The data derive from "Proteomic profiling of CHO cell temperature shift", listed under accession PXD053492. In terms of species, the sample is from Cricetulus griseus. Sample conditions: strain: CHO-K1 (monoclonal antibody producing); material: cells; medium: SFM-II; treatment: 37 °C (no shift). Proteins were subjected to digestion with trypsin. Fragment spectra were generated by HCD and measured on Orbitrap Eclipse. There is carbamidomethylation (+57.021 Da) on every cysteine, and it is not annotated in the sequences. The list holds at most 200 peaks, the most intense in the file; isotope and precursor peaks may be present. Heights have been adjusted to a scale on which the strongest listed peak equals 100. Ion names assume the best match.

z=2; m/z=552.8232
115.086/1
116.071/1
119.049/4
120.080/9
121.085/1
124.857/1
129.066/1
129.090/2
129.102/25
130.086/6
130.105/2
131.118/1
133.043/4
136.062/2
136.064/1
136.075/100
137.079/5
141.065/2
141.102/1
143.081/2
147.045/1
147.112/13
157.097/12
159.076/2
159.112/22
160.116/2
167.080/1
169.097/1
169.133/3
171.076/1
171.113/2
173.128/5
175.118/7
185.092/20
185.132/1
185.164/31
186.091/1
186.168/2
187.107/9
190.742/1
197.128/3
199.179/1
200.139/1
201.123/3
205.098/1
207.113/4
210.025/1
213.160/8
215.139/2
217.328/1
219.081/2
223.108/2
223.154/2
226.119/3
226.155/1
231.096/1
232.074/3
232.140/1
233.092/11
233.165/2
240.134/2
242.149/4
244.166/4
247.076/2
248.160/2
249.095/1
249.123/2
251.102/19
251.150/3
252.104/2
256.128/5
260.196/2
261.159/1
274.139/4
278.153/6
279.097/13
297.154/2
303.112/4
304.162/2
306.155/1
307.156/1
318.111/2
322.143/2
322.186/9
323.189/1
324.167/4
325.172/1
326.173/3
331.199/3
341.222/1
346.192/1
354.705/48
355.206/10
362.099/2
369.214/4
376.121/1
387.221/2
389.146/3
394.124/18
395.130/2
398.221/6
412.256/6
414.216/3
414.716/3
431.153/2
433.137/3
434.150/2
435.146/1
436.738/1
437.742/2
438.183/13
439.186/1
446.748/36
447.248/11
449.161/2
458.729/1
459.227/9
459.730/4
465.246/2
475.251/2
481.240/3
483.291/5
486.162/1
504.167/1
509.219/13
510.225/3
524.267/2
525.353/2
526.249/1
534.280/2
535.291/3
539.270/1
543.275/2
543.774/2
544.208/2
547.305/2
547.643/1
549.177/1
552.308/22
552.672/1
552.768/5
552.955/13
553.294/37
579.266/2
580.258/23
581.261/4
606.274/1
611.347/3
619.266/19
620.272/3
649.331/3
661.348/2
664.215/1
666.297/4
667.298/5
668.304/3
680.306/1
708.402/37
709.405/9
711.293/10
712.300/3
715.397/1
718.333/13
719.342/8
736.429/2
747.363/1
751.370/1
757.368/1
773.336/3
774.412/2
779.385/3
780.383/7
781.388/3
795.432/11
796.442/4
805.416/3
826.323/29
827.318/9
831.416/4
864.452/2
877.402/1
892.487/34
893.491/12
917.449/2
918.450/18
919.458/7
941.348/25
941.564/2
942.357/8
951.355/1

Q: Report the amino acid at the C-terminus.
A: Lysine (K).

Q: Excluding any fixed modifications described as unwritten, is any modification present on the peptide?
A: Modifications to report: none.

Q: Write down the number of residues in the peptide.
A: Length: 11 residues.

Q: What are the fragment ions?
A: 147.112 [y1 +K], 244.166 [y2 +P], 412.256 [y4 +PA], 483.291 [y5 +A], 242.149 [y5++], 611.347 [y6 +Q], 708.402 [y7 +P], 354.705 [y7++], 795.432 [y8 +S], 398.221 [y8++], 892.487 [y9 +P], 446.748 [y9++], 213.160 [b2 +VI], 129.102 [y1-H2O], 130.086 [y1-NH3], 226.155 [y2-H2O], 346.192 [y7-NH3++], 437.742 [y9-H2O++], 185.164 [a2], 240.134 [internal APA], 297.154 [internal PQA], 465.246 [internal PQAPA], 481.240 [internal PSPQA], 130.105 [y1-H2O isotope], 186.168 [a2 isotope], 355.206 [y7++ isotope], 447.248 [y9++ isotope], 709.405 [y7 isotope], 796.442 [y8 isotope], 893.491 [y9 isotope]

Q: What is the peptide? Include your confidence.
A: VIPSPQAPAPK
Confidence: high
Other possibilities: none in contention
Likely also present: YDDMAACMK, 2+, precursor 552.71. Ions: 278.153 [y2], 279.097 [b2], 394.124 [b3], 438.183 [y3], 509.219 [y4], 580.258 [y5], 711.293 [y6], 826.323 [y7], 941.348 [y8]